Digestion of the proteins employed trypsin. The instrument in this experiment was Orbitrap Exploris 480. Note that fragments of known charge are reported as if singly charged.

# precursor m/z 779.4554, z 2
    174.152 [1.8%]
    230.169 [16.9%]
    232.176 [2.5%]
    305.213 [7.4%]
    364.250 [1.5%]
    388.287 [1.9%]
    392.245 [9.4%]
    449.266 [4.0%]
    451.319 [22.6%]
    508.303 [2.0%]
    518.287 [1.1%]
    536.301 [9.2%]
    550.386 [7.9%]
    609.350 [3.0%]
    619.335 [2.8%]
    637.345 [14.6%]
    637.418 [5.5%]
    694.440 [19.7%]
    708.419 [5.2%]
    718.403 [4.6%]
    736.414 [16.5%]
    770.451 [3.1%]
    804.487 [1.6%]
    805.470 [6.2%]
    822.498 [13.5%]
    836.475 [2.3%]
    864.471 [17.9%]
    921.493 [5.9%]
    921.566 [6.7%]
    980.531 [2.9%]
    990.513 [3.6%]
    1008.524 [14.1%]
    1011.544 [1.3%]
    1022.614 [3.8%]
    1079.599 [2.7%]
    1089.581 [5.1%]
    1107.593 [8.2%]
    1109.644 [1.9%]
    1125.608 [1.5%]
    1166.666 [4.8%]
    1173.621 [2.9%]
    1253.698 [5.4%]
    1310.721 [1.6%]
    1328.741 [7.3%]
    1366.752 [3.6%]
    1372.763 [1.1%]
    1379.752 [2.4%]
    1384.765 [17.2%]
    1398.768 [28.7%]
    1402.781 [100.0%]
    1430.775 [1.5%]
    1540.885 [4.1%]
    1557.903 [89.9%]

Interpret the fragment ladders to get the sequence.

Taking the precursor at m/z 779.4554 with its charge of 2+, we get a neutral mass of 1556.896 Da.

y series, C-terminal residue first, counted from water plus a proton (19.018):
y1 451.319: +432.301 = K(+304.21)
y2 550.386: +99.067 = V
y3 637.418: +87.032 = S
y4 694.440: +57.022 = G
y5 822.498: +128.058 = Q
y6 921.566: +99.068 = V
y7 1022.614: +101.048 = T
y8 1109.644: +87.030 = S
y9 1166.666: +57.022 = G
From the last y ion to the whole peptide (MH+): 391.24 = S with the terminal +304.21

b series (read from the N-terminus; start 1.007, a proton):
b1 392.245: +391.238 = S with the terminal +304.21
b2 449.266: +57.021 = G
b3 536.301: +87.035 = S
b4 637.345: +101.044 = T
b5 736.414: +99.069 = V
b6 864.471: +128.057 = Q
b7 921.493: +57.022 = G
b8 1008.524: +87.031 = S
b9 1107.593: +99.069 = V
Remaining mass between the last b ion and MH+ - H2O: 432.30 = K(+304.21)

Peptide match [+304.2071]-SGSTVQGSVK[+304.2071]; calc. mass 1556.902 Da.

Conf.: 0.99
Fragment assignments: 451.319 y1 +K[+304.2071] | 550.386 y2 +V | 637.418 y3 +S | 694.440 y4 +G | 822.498 y5 +Q | 921.566 y6 +V | 1022.614 y7 +T | 1109.644 y8 +S | 1166.666 y9 +G | 392.245 b1 +[+304.2071]-S | 449.266 b2 +G | 536.301 b3 +S | 637.345 b4 +T | 736.414 b5 +V | 864.471 b6 +Q | 921.493 b7 +G | 1008.524 b8 +S | 1107.593 b9 +V | 804.487 y5-18 | 805.470 y5-17 | 518.287 b3-18 | 619.335 b4-18 | 718.403 b5-18 | 990.513 b8-18 | 1089.581 b9-18 | 364.250 a1 | 508.303 a3 | 609.350 a4 | 708.419 a5 | 836.475 a6 | 980.531 a8 | 1079.599 a9 | 770.451 p-18^2 | 1557.903 p | 305.213 cleaved tag